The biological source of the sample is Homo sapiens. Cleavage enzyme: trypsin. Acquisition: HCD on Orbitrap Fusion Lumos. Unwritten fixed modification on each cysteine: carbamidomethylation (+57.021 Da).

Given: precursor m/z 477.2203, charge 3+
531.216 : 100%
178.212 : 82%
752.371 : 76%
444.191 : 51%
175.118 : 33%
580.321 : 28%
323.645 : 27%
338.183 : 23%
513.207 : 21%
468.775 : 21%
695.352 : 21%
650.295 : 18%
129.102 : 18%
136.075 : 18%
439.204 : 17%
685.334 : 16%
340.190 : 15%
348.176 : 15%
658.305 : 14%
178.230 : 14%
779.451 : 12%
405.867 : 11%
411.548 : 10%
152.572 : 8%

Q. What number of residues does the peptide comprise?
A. 11 residues long.

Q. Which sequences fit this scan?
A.
1. RGDDSFGDK(+114.04)YR (prob. 99%)

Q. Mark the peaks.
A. 136.075 imm(Y), 175.118 y(1)+, 338.183 y(2)+, 348.176 y(4)++, 444.191 b(4)+, 513.207 b(5)-H2O+, 531.216 b(5)+, 580.321 y(3)+, 695.352 y(4)+, 752.371 y(5)+

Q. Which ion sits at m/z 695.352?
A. m/z 695.352: y(4)+, the last 4 residues (DKYR), charge 1+.